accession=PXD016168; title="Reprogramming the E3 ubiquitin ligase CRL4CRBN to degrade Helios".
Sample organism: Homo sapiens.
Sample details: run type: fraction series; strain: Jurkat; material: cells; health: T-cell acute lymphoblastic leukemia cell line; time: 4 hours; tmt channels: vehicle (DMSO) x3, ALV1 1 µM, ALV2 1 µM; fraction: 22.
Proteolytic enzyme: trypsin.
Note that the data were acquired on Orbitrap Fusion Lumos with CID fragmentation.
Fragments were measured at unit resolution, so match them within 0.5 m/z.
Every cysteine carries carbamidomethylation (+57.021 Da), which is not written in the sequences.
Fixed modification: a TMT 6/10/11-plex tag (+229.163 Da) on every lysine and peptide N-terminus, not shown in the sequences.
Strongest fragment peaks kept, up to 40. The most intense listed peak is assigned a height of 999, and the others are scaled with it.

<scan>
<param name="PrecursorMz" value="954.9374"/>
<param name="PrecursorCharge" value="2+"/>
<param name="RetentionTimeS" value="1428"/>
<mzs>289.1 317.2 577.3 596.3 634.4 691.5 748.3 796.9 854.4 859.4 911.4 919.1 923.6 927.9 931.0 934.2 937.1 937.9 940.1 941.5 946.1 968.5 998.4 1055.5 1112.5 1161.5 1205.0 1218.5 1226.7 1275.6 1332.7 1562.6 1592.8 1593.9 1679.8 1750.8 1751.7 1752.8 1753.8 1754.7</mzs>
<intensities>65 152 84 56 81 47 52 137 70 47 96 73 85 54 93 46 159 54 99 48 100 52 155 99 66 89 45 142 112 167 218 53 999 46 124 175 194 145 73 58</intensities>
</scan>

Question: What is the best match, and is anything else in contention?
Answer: SPYGGGYGSGGGSGGYGSR, firm

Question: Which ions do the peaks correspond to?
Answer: 289.1 (a(1)), 317.2 (b(1)), 577.3 (b(3)), 596.3 (y(6)), 634.4 (b(4)), 691.5 (b(5)), 796.9 (y(18)^2), 854.4 (y(10)), 911.4 (b(7)), 941.5 (y(11)), 946.1 (precursor-H2O^2), 968.5 (b(8)), 998.4 (y(12)), 1055.5 (b(9)), 1112.5 (b(10)), 1161.5 (y(13)), 1218.5 (y(14)), 1226.7 (b(12)), 1275.6 (y(15)), 1332.7 (y(16)), 1592.8 (y(18)), 1593.9 (y(18) iso1)

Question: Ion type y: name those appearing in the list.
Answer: y6, y10, y11, y12, y13, y14, y15, y16 and y18.

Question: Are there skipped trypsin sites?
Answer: No, none.